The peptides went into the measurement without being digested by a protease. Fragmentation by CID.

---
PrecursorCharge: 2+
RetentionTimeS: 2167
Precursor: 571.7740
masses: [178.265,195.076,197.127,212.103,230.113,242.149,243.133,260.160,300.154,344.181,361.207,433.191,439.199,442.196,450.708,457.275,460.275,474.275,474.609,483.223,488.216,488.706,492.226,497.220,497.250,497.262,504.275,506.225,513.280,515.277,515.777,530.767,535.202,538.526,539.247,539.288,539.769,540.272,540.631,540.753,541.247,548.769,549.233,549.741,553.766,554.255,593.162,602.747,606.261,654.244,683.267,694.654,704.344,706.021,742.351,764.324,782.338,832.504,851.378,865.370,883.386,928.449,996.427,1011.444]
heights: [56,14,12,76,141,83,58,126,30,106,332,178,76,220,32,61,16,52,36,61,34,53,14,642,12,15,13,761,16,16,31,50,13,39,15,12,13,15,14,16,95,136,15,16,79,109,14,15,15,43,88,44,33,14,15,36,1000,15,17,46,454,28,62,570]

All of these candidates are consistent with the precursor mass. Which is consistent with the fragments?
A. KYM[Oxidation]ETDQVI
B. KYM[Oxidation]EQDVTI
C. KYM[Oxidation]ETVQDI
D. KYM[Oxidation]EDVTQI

(D)
Matches among the b and y ions: 5 for A, 5 for B, 5 for C and 12 for D.

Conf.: confident, 99%
Explained peaks:
260.160  y2
361.207  y3
460.275  y4
704.344  y6
851.378  y7
439.199  b3
683.267  b5
782.338  b6
883.386  b7
442.196  b7(2+)
1011.444  b8
506.225  b8(2+)
242.149  y2-18
243.133  y2-17
344.181  y3-17
996.427  y8-18
764.324  b6-18
865.370  b7-18
433.191  b7-18(2+)
497.220  b8-18(2+)
539.769  precursor-64(2+)
212.103  int(TQ-18)
230.113  int(TQ)
540.272  precursor-64(2+)+i